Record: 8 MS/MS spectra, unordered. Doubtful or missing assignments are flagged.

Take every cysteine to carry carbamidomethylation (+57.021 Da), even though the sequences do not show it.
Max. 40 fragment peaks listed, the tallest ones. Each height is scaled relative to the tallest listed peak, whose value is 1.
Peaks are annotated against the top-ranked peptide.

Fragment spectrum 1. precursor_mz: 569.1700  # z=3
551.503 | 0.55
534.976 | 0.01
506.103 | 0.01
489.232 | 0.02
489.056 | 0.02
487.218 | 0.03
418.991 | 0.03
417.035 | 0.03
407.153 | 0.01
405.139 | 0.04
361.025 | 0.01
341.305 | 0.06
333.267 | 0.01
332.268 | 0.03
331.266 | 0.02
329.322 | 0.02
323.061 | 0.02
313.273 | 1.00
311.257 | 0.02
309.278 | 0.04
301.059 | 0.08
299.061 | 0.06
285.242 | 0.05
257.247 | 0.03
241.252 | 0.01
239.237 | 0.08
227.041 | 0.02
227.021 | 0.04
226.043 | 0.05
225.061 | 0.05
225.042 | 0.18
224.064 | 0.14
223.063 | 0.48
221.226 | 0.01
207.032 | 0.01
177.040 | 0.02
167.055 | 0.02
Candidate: unknown
Measured neutral mass: 1704.488 Da

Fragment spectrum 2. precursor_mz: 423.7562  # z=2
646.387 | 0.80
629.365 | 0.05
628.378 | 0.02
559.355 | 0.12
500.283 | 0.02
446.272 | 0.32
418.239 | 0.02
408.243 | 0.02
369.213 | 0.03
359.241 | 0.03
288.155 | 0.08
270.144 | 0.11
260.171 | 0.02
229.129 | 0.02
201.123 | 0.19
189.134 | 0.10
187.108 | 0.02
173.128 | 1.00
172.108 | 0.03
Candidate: no peptide assigned
Measured neutral mass: 845.498 Da

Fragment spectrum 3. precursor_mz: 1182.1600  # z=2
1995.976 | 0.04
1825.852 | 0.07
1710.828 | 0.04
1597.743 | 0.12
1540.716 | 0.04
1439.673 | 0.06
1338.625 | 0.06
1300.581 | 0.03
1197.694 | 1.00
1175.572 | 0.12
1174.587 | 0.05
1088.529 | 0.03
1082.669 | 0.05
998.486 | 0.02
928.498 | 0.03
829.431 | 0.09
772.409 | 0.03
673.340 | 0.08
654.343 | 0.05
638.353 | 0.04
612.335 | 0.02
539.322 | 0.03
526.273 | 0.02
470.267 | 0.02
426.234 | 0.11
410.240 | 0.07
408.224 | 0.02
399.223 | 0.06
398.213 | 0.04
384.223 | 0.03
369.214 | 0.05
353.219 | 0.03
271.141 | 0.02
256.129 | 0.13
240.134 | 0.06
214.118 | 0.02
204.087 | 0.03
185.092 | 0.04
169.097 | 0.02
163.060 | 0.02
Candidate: no peptide assigned
Measured neutral mass: 2362.305 Da

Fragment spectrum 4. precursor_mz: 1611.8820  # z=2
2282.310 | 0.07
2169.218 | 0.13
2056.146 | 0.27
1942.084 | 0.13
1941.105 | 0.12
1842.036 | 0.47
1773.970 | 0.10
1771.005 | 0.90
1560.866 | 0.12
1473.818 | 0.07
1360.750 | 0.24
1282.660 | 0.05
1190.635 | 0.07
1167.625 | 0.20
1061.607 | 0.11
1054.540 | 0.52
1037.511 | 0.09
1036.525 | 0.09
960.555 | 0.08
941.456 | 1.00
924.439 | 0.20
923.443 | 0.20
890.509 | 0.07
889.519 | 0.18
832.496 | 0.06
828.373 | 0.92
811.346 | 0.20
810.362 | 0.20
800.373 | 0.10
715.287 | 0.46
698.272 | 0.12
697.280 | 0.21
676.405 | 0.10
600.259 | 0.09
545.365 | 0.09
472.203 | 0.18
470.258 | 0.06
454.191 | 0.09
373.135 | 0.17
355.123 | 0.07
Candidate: no peptide assigned
Measured neutral mass: 3221.749 Da

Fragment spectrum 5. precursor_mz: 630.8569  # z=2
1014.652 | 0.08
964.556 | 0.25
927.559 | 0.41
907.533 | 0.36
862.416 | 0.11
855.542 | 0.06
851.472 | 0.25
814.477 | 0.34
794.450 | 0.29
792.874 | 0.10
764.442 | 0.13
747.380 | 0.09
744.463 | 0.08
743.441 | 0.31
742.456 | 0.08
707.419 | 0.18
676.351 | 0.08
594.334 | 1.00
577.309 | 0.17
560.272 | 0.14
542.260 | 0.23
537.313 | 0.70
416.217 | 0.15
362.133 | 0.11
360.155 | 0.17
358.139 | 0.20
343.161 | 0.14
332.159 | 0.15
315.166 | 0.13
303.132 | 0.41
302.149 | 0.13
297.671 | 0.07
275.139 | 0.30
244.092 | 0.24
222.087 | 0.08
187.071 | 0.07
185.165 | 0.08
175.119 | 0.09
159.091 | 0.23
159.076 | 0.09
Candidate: no confident match
Measured neutral mass: 1259.699 Da

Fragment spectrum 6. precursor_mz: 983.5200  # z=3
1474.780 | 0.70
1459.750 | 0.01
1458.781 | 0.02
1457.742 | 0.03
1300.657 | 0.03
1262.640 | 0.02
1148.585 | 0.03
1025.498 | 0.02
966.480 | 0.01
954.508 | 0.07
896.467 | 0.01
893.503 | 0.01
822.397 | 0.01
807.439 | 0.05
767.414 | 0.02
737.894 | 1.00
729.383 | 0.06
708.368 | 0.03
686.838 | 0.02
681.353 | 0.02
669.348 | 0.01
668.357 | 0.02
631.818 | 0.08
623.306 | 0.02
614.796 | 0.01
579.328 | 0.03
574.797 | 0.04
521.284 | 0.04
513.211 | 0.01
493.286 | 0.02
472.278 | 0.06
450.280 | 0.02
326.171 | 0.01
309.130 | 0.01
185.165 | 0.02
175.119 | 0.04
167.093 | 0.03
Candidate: no confident match
Measured neutral mass: 2947.538 Da

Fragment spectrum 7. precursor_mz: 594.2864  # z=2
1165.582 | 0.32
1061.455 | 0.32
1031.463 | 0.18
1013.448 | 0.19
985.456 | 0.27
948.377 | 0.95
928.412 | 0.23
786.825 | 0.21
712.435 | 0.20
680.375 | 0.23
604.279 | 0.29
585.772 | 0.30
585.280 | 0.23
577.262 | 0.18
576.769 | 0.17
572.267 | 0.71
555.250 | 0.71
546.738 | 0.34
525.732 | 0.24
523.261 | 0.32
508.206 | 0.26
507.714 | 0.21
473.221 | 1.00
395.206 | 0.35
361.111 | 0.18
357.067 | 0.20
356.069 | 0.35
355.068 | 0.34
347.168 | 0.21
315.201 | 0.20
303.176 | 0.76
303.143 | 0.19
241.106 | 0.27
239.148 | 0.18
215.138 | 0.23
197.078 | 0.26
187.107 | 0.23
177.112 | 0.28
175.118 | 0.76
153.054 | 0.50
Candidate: no confident match
Measured neutral mass: 1186.558 Da

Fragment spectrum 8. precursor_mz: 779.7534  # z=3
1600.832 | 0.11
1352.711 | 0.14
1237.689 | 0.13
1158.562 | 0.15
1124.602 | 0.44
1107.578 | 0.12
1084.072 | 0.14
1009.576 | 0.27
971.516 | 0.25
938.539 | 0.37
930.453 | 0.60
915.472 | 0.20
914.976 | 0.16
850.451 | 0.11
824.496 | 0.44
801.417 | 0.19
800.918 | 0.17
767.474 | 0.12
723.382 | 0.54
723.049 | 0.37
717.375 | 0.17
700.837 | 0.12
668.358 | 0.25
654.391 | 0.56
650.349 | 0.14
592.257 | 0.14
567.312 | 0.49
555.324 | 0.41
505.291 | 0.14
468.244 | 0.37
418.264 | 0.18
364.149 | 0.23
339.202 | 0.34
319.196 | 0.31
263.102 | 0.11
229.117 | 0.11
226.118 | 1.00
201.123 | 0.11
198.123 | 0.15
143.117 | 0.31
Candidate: unassigned
Measured neutral mass: 2336.238 Da

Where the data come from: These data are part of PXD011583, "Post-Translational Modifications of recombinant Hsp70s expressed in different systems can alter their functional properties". The instrument used was Q Exactive.